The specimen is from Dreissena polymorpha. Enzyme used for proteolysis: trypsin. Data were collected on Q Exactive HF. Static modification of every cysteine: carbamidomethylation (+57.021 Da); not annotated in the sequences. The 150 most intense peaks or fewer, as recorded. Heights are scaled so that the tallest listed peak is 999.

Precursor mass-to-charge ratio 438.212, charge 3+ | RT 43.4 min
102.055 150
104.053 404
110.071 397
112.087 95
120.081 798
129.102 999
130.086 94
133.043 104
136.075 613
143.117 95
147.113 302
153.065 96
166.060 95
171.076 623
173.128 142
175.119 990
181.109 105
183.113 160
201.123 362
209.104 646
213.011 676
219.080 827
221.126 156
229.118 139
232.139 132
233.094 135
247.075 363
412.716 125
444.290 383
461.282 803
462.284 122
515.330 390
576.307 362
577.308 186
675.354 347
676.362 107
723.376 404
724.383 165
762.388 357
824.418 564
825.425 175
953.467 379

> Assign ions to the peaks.
| m/z | ion |
|---|---|
| 102.055 | immonium E |
| 104.053 | immonium M |
| 112.087 | immonium R-NH3 |
| 120.081 | immonium F |
| 175.119 | y1+ |
| 201.123 | a2+ |
| 229.118 | b2+ |
| 412.716 | y7++ |
| 461.282 | y4+ |
| 462.284 | y4+ isotope |
| 576.307 | y5+ |
| 577.308 | y5+ isotope |
| 723.376 | y6+ |
| 724.383 | y6+ isotope |
| 824.418 | y7+ |
| 825.425 | y7+ isotope |
| 953.467 | y8+ |

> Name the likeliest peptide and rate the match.
IDMETFDGTKR
Confidence in the match: 99%
Could also be: none

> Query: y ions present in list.
y1, y4, y5, y6, y7 and y8.

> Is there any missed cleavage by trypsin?
1: after K10.

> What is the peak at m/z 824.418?
The ion y7+ accounts for m/z 824.418: the last 7 residues (TFDGTKR), charge 1+.